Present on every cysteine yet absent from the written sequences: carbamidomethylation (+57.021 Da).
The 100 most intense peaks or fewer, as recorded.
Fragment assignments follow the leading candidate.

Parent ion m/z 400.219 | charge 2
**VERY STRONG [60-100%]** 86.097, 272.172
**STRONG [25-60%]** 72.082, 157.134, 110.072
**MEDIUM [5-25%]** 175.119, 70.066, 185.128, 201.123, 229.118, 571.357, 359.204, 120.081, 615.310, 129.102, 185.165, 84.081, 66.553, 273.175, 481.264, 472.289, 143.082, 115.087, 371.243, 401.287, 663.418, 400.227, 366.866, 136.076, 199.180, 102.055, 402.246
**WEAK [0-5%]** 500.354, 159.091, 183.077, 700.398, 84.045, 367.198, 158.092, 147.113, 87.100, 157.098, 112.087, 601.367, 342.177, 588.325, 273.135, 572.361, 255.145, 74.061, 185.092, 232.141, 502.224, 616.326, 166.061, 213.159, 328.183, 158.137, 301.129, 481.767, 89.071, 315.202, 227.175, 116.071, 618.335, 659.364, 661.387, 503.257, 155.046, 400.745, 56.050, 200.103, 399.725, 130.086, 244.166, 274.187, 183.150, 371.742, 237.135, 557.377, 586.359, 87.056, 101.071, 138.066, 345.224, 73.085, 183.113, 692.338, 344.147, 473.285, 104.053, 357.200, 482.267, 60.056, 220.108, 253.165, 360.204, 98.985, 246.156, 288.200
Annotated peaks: y1 +R 175.119, y2 +P 272.172, y4 +DD 502.224, y5 +L 615.310, b2 +AL 185.128, y1-NH3 158.092, y2-NH3 255.145, a2 157.134, int(LL-CO) 199.180, int(LL) 227.175, int(LDD) 344.147, P immonium 70.066, L/I immonium 86.097, R-NH3 immonium 112.087, L/I immonium isotope 87.100, a2 isotope 158.137, y2 isotope 273.175
Rank 1: ALLDDPR (0.85)
Chemical formula: C34H58N10O12
Calculated monoisotopic mass: 798.4236 Da
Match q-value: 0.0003
Residues whose order the peaks leave open: A1-L2
Likely interfering peptide: VEVLPSR, 2+, precursor 400.24. Ions: b2 229.118, y3 359.204, y4 472.289, y5 571.357, y6 700.398

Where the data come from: The analysed material came from Myxococcus xanthus DK 1622. Sample details: strain: DK1622 derivative. Digest: trypsin. Instrument | Q Exactive.